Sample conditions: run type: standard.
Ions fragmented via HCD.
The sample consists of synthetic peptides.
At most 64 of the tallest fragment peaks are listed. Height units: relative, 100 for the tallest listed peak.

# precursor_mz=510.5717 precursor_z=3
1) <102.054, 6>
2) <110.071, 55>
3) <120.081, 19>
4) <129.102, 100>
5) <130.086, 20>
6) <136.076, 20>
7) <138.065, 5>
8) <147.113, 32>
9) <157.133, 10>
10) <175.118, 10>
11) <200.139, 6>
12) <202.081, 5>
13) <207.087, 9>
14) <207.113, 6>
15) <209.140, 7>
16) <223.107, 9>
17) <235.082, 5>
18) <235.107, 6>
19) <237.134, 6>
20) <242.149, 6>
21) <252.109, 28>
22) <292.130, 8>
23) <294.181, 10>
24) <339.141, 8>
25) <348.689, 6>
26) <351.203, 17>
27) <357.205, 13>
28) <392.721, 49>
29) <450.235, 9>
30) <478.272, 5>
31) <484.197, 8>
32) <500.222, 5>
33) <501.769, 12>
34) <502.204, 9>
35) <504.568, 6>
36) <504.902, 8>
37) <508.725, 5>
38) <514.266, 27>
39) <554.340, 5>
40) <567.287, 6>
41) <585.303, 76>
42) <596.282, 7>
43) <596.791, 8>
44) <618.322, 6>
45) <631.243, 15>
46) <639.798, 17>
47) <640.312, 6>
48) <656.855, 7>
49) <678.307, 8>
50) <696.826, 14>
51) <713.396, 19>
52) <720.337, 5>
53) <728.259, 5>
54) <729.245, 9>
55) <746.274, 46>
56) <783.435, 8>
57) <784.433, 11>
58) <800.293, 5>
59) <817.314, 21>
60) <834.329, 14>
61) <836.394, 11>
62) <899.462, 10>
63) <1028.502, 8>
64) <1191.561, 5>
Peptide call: HNSYEDAKAYGFK
Probability: 99%
Other candidates: none found
Elemental formula: C69H96N18O22 | Theoretical neutral mass: 1528.6947 Da | Precursor mass error: -0.9 ppm | Backbone bonds with an ion: 12 of 12 | Stretches of unproven order: none
Matched peaks: y1 at 147.113, y2 at 294.181, y3 at 351.203, y4 at 514.266, y5 at 585.303, y6 at 713.396, y6++ at 357.205, y7 at 784.433, y7++ at 392.721, y8 at 899.462, y8++ at 450.235, y9 at 1028.502, y10 at 1191.561, y10++ at 596.282, y11++ at 639.798, y12++ at 696.826, b2 at 252.109, b3 at 339.141, b4 at 502.204, b5 at 631.243, b6 at 746.274, b7 at 817.314, b9++ at 508.725, y1-H2O at 129.102, y1-NH3 at 130.086, y6-NH3++ at 348.689, b2-NH3 at 235.082, b4-H2O at 484.197, b6-H2O at 728.259, b6-NH3 at 729.245, b7-NH3 at 800.293, precursor-H2O+++ at 504.568, precursor-NH3+++ at 504.902, int AK at 200.139, int NS at 202.081, int AY-CO at 207.113, int AY at 235.107, int AYG at 292.130, imm. E at 102.054, imm. H at 110.071, imm. F at 120.081, imm. Y at 136.076